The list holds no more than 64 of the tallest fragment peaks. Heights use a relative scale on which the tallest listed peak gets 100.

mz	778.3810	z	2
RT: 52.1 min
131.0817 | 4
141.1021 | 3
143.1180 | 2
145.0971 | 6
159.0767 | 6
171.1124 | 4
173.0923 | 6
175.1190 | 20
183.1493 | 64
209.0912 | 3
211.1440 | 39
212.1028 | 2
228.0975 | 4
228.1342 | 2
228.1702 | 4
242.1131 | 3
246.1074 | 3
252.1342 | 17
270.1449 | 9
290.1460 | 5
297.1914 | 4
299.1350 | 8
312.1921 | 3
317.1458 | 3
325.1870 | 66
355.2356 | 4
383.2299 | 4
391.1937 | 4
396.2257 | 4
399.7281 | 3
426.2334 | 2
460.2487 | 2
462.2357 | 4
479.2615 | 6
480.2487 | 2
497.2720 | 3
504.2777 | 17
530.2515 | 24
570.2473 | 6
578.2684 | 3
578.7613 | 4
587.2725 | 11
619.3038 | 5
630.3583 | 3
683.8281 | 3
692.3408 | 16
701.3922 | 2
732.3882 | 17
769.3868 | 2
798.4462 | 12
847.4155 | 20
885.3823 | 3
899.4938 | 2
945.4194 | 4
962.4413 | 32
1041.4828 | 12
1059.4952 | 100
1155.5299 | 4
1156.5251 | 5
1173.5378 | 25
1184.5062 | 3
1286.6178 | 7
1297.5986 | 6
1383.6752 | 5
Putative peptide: ATPINPN[+0.9840]DLDLTDR - 99%
Chemical formula: C65H106N18O26 | Calculated monoisotopic mass: 1554.7526 Da | Share of listed intensity explained: 85% | Bond coverage: 12 of 13 | Source protein: Small ribosomal subunit protein uS5 (rpsE, Q1D758) | Location: 2-15 | Measured neutral mass: 1554.747 Da
Assignments:
a2 145.0971
b2 173.0923
y1 175.1190
internal PI-28 183.1493
internal PI 211.1440
internal NP 212.1028
internal IN 228.1342
b3-18 252.1342
b3 270.1449
y2 290.1460
internal TPI 312.1921
internal PIN 325.1870
a4 355.2356
b4 383.2299
y3 391.1937
internal TPIN 426.2334
b5-18 479.2615
b5-17 480.2487
b5 497.2720
y4 504.2777
y9^2+ 530.2515
y10-18^2+ 578.2684
y10-17^2+ 578.7613
y10^2+ 587.2725
y5 619.3038
y12-17^2+ 683.8281
y12^2+ 692.3408
y6 732.3882
y7 847.4155
y8-17 945.4194
y8 962.4413
y9-18 1041.4828
y9 1059.4952
y10-18 1155.5299
y10-18 isotope 1156.5251
y10 1173.5378
y11 1286.6178
y12 1383.6752

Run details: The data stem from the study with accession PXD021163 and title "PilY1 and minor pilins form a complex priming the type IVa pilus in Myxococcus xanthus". Material from Myxococcus xanthus DK 1622 was analysed. Recorded for this sample: strain: DK1622 derivative. Proteins were subjected to digestion with trypsin. What were the spectra measured on? Q Exactive.